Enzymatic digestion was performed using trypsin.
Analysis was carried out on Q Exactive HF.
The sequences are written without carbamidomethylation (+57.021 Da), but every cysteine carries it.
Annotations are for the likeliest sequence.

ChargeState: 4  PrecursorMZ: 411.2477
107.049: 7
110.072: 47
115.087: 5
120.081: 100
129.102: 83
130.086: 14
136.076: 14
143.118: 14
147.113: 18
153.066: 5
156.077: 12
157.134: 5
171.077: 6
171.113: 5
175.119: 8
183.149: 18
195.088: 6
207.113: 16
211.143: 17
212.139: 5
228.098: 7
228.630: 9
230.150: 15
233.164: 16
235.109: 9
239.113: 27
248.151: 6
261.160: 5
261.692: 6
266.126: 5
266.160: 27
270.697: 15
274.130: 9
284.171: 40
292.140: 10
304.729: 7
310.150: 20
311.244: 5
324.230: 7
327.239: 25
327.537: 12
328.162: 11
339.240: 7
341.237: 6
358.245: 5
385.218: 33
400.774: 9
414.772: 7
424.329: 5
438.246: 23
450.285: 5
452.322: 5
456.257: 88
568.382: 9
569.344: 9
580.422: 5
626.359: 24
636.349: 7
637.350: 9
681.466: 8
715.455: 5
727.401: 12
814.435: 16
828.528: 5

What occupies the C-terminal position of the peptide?
Lysine (K).

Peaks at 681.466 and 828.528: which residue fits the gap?
The difference is 147.062, which corresponds to phenylalanine (F), residue mass 147.068.

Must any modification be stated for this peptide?
No, there is none to report.

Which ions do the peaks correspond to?
y1 +K 147.113
y2 +H 284.171
y3 +T 385.218
y4 +A 456.257
y4++ 228.630
y5 +I 569.344
y6 +G 626.359
y7 +T 727.401
y8 +S 814.435
b2 +TK 230.150
b3 +K 358.245
b5 +PI 568.382
b6 +I 681.466
b6++ 341.237
b7 +F 828.528
b7++ 414.772
y1-H2O 129.102
y1-NH3 130.086
y2-H2O 266.160
y4-H2O 438.246
b2-H2O 212.139
b3-NH3++ 171.113
int PI-CO 183.149
int FS-CO 207.113
int PI 211.143
int IF-CO 233.164
int FS 235.109
int TH 239.113
int IF 261.160
int ATH-H2O 292.140
int ATH 310.150
int PII 324.230
int KPI 339.240
int KPII 452.322
imm(H) 110.072
imm(F) 120.081

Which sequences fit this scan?
TKKPIIFSTGIATHK
Probability correct: 0.99

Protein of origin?
Pseudaminic acid synthase (pseI, A0AAI8QI05), residues 136 to 150.

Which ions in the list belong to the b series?
b2, b3, b5, b6 and b7.

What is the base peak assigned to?
m/z 120.081 is due to imm(F), that is, the immonium ion of phenylalanine.

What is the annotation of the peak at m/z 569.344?
It is y5 at m/z 569.344: the last 5 residues (IATHK), charge 1+.